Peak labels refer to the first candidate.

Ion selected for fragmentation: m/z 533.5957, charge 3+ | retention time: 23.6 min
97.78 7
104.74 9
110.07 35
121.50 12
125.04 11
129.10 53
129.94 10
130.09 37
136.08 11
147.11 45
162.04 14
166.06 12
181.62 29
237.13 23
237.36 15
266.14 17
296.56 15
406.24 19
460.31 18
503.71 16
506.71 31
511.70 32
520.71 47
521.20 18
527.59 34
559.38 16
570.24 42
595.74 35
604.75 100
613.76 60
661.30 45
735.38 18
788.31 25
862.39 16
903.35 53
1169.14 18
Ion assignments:
ion	m/z
y1	147.11
y4	460.31
y5	559.38
y7^2	406.24
y13^2	735.38
b7	788.31
b8	903.35
b9^2	520.71
b10^2	570.24
b11^2	613.76
y1-18	129.10
y1-17	130.09
b9-18^2	511.70
b11-18^2	604.75
b12-18^2	661.30
precursor-18^3	527.59
internal HV	237.13
immonium H	110.07
Peptide candidates:
1. EESRGNDDHVSIIK (secure)
Molecular formula: C65H107N21O26; Theoretical neutral mass: 1597.7696 Da; Mass error: -2.7 ppm; Intensity explained: 71%; Backbone bonds with an ion: 7 of 13; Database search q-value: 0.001; Protein match: 14-3-3-like protein GF14 nu (GRF7, Q96300); Location: 73-86; Observed mass: 1597.765 Da; Order not fixed by the main ion series: E2-D7

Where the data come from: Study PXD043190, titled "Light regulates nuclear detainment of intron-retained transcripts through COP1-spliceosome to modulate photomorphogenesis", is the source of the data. The sample was prepared from Arabidopsis thaliana. Recorded for this sample: genotype: DCS1 overexpression (YFP tag); treatment: immunoprecipitation bait DCS1 (YFP tag). The peptides result from digestion with trypsin. The spectra come from Orbitrap Fusion, and fragmentation was by HCD.